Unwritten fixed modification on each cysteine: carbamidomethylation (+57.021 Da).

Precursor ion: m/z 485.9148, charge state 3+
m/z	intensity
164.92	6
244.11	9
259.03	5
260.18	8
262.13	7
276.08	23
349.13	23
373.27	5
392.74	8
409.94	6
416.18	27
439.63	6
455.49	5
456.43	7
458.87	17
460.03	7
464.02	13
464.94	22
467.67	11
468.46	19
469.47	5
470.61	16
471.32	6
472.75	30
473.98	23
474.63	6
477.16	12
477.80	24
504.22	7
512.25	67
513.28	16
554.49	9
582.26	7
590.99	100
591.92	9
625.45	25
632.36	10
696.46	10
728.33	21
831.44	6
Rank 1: M[Oxidation]QPMKQALYSSR
Conf.: 99%
PTMs: oxidation on M1; Theoretical neutral mass: 1454.7010 Da; Error: +14.8 ppm; Explained intensity: 63%; Cleavages seen: 9 of 11; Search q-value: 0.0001; Residues the ladder does not order: M1-Q2, S11-R12
Annotation: y2 262.13, y3 349.13, y4 512.25, y5 625.45, y6 696.46, y8(2+) 477.16, y10(2+) 590.99, b2 276.08, b3 373.27, b4 504.22, b5 632.36, b7 831.44, b7(2+) 416.18, b8(2+) 472.75, b9(2+) 554.49, y2-H2O 244.11, b2-NH3 259.03, b8-H2O(2+) 464.02, y4 13C 513.28

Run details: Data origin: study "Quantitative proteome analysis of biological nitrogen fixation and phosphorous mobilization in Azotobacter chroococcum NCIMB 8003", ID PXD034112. The digest was prepared with trypsin. The instrument was Orbitrap Fusion, and the fragmentation method was CID. Fragment masses are of low resolution, good to about 0.5 m/z.